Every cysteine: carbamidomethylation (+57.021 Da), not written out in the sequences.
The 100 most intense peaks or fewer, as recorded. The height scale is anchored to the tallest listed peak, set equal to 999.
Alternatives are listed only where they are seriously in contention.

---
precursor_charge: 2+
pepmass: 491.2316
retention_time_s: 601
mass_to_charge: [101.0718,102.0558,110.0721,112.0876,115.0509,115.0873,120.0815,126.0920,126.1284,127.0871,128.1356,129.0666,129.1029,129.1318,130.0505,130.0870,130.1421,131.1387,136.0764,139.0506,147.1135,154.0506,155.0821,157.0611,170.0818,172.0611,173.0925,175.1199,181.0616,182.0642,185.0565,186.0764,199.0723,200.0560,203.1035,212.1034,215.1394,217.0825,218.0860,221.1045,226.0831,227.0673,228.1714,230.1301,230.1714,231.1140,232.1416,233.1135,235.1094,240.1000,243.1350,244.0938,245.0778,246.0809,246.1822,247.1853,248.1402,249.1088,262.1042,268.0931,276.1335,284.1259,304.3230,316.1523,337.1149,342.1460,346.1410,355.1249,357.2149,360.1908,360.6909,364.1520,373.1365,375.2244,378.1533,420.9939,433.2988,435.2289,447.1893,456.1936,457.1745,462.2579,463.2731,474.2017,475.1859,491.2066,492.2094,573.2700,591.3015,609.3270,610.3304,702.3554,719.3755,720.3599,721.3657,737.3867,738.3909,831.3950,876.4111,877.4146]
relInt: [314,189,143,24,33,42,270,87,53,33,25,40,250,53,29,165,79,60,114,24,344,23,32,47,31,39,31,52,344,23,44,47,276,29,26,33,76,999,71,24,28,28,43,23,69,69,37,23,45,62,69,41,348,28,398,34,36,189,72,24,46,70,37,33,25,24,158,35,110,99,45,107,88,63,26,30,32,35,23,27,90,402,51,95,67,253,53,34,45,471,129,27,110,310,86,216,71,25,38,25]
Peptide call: DEQFSEVK, probability 99%
Mods: none
Precursor error: +3.6 ppm
Intensity explained: 62%
Cleavages seen: 6 of 7
Marked peaks: 217.0825 [a2], 609.3270 [y5], 462.2579 [y4], 246.1822 [y2], 245.0778 [b2], 147.1135 [y1], 101.0718 [immonium Q], 720.3599 [y6-NH3], 120.0815 [immonium F], 129.1029 [y1-H2O], 737.3867 [y6], 102.0558 [immonium E], 130.0870 [y1-NH3], 346.1410 [int. FSE-H2O], 610.3304 [y5 M+1], 357.2149 [y3-H2O], 719.3755 [y6-H2O], 364.1520 [int. FSE], 360.1908 [y6-H2O²⁺], 373.1365 [b3], 721.3657 [y6-NH3 M+1], 218.0860 [a2 M+1], 738.3909 [y6 M+1], 375.2244 [y3], 492.2094 [int. EQFS], 276.1335 [int. QF], 235.1094 [int. FS], 360.6909 [y6-H2O²⁺ M+1], 228.1714 [y2-H2O], 248.1402 [int. QF-CO], 355.1249 [b3-H2O], 247.1853 [y2 M+1], 316.1523 [int. SEV], 227.0673 [b2-H2O], 246.0809 [b2 M+1]

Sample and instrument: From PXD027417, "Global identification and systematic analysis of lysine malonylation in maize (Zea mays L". The sample derives from Zea mays. Sample details: strain: Qingnong-11; material: young leaves; time: four-leaf stage; setting: greenhouse, 25 °C; extract: anti-malonyllysine antibody enrichment of tryptic peptides. Proteins were subjected to digestion with trypsin. MS2 spectra: HCD, acquired on Q Exactive Plus.